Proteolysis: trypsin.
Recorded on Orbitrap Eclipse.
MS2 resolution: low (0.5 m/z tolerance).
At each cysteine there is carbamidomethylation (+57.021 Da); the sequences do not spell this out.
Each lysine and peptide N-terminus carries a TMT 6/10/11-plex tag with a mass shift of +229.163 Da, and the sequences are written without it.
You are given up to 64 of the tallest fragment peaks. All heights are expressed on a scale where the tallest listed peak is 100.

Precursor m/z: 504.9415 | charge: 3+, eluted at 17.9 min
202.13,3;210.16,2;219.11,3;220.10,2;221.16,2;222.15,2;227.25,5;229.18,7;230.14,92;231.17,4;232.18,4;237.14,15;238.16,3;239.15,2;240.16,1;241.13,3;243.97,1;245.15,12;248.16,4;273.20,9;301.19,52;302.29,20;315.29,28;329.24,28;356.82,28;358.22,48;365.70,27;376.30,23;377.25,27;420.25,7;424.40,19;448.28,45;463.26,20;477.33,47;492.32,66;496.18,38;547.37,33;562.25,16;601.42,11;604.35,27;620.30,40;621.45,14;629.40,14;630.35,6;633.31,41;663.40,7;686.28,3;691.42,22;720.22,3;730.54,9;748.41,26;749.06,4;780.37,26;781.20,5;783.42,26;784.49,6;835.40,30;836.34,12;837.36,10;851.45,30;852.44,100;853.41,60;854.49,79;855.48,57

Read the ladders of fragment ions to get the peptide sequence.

Precursor record: m/z 504.9415 | charge 3+ | neutral mass 1511.803 Da.

From the C-terminus, the y series, with water plus one proton (19.018) as its origin:
y1 376.30: +357.28 = K(+229.16)
y3 620.30: +244.00 = possibly D + E, or F + P, or L/I + M, or M(+15.99) + P
y4 783.42: +163.12 = Y
Subtract the last y ion from the whole peptide (MH+): 729.39 = a gap that this step does not resolve

Starting from a proton (1.007), the b series reads from the N-terminus:
b1 329.24: +328.23 = V with the terminal +229.16
b2 492.32: +163.08 = Y
b3 629.40: +137.08 = H
b4 730.54: +101.14 = T

These singly charged ions give only part of the sequence: VYHTY<gap 244.00>K.

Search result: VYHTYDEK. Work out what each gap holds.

DE accounts for the 244.00 gap (calc. 244.070).
Its calculated mass is 1511.803 Da, and the precursor gives 1511.803.

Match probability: 0.99
Peak identities:
301.19: a(1)
315.29: b(3)²⁺
329.24: b(1)
356.82: b(4)-H2O²⁺
358.22: y(1)-H2O
365.70: b(4)²⁺
376.30: y(1)
492.32: b(2)
601.42: a(3)
620.30: y(3)
621.45: y(3) M+1
629.40: b(3)
630.35: b(3) M+1
730.54: b(4)
783.42: y(4)
784.49: y(4) M+1